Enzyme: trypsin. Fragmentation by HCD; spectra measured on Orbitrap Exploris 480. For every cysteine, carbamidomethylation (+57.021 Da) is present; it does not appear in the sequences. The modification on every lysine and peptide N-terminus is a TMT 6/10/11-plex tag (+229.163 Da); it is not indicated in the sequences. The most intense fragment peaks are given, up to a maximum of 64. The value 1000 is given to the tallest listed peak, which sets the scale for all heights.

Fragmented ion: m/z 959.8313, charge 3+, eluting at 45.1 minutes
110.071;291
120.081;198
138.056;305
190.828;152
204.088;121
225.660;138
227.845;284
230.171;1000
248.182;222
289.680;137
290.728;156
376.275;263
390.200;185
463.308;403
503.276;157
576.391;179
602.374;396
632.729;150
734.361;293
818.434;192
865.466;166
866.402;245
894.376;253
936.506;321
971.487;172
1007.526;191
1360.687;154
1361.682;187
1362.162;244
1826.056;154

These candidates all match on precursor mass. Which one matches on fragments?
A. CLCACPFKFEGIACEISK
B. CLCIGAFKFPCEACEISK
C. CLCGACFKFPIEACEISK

A

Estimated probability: 0.99
Peak identities: y1 (376.275), y2 (463.308), y3 (576.391), y5 (865.466), y6 (936.506), b1 (390.200), b2 (503.276), b4 (734.361), b5 (894.376), b12 2+ (971.487), immonium F (120.081), whole tag (230.171)